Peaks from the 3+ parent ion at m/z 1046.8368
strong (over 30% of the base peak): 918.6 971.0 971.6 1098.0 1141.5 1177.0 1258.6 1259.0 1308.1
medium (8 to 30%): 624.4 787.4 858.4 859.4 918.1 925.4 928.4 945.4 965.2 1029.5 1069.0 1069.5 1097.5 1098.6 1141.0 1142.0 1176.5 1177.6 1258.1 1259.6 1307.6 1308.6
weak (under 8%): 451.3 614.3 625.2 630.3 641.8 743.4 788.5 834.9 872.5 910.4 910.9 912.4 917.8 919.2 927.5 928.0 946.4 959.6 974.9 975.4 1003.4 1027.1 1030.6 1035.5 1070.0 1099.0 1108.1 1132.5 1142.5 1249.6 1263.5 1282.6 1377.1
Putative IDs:
1. LDPAQVYASGPNAWDTAVHDASEEYK(tmtpro) - 99%
Error: -0.5 ppm
Bond coverage: 14 of 25
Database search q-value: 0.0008
From protein: Transmembrane protein 222 (TMEM222, Q9H0R3)
Location: 108-133
Species: Homo sapiens
Measured neutral mass: 3137.489 Da
Order not shown by the fragments: L1-D2, P3-Q5, P11-A13, W14-V18, H19-A21
Fragment assignments: 451.3 y1; 614.3 y2; 624.4 b6; 625.2 b6 M+1; 641.8 y8++; 743.4 y3; 787.4 b7; 788.5 b7 M+1; 858.4 b8; 859.4 b8 M+1; 872.5 y4; 927.5 b9-H2O; 928.0 y13++; 945.4 b9; 946.4 b9 M+1; 959.6 y5; 971.0 y24+++; 1069.0 y16++; 1097.5 y17++; 1141.5 y18++; 1177.0 y19++; 1258.6 y20++; 1282.6 y8; 1308.1 y21++

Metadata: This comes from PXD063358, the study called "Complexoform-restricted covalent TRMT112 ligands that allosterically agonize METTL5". In terms of species, the sample is from Homo sapiens. Recorded for this sample: strain: Ramos; material: cells; extract: streptavidin enrichment of probe-labelled proteins (protein-directed ABPP); method: TMT multiplex, MS3, Orbitrap; multiplexed conditions: DMSO or competitors FWG-1A, FWG-1B, FWG-2A, FWG-2B (50 µM, 3 h) followed by alkyne probes FWG-3A, FWG-3B, FWG-4A, FWG-4B (10 µM, 1 h); fraction: 05. Enzyme used for proteolysis: trypsin. Spectra were acquired by CID fragmentation. Low-resolution MS/MS; allow 0.5 m/z on fragment masses.